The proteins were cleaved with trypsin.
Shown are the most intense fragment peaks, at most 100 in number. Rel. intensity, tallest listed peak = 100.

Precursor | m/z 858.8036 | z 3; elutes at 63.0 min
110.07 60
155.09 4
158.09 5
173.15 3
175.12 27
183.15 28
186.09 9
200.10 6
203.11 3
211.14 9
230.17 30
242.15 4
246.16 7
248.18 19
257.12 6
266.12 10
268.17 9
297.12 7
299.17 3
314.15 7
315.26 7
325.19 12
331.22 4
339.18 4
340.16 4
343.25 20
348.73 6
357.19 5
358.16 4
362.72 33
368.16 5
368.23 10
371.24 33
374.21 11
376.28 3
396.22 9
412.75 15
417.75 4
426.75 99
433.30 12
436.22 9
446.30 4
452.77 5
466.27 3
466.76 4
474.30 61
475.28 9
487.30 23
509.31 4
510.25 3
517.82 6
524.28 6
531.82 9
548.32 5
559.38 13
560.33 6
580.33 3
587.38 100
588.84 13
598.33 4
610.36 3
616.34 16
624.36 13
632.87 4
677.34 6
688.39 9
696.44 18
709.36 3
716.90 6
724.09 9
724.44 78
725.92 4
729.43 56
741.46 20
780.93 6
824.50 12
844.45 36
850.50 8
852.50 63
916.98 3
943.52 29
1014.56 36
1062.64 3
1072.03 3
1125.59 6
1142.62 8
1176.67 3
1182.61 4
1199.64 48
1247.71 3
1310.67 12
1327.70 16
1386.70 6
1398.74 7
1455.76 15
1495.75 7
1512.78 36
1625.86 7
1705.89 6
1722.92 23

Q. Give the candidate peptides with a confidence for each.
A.
1. (tmt)-IMIHQPLGGAQGQAVDIEIQAR (confidence 99%)

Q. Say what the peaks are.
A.
mz,ion
587.38,b3
426.75,b5^2
724.44,b4
852.50,b5
474.30,b2
110.07,H immonium
729.43,y6
1199.64,y11
1014.56,y9
844.45,y7
1512.78,y15
362.72,b4^2
230.17,cleaved tag
943.52,y8
183.15,int(PL-CO)
175.12,y1
1722.92,y17
487.30,y4
343.25,b1
696.44,a4
616.34,y5
1327.70,y12
1455.76,y14
588.84,b9^2
559.38,a3
624.36,b10^2
824.50,a5
325.19,int(PLGG)
1310.67,y12-NH3
374.21,y3
266.12,int(HQ)
531.82,b7^2
268.17,int(PLG)
396.22,int(QPLG)
186.09,int(QG)
475.28,b6^2
211.14,int(PL)
688.39,b11^2
1142.62,y10
315.26,a1
314.15,int(QGQ)
1398.74,y13
1625.86,y16
246.16,y2
1495.75,y15-NH3
257.12,int(GAQ)
560.33,b8^2
524.28,int(PLGGAQ)
716.90,b12^2
200.10,int(AQ)
1125.59,y10-NH3
780.93,b13^2
1705.89,y17-NH3
357.19,y3-NH3
158.09,y1-NH3
242.15,int(IQ)
1182.61,y11-NH3
598.33,y5-H2O
358.16,int(DIE)
466.76,b6-NH3^2
446.30,a2
417.75,b5-H2O^2
916.98,y18-H2O^2
1062.64,b7
580.33,b9-NH3^2
510.25,int(MIHQ)
299.17,int(QAV)
1176.67,b9
466.27,b6-H2O^2
1247.71,b10

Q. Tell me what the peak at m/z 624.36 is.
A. m/z 624.36 is assigned as b10^2, that is, the first 10 residues (IMIHQPLGGA), charge 2+.

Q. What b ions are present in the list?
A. b1, b2, b3, b4, b5, b6, b7, b8, b9, b10, b11, b12 and b13.

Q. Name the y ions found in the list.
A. y1, y2, y3, y4, y5, y6, y7, y8, y9, y10, y11, y12, y13, y14, y15, y16 and y17.

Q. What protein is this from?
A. ATP-dependent Clp protease proteolytic subunit 2 (clpP2, O34125), residues 154 to 175.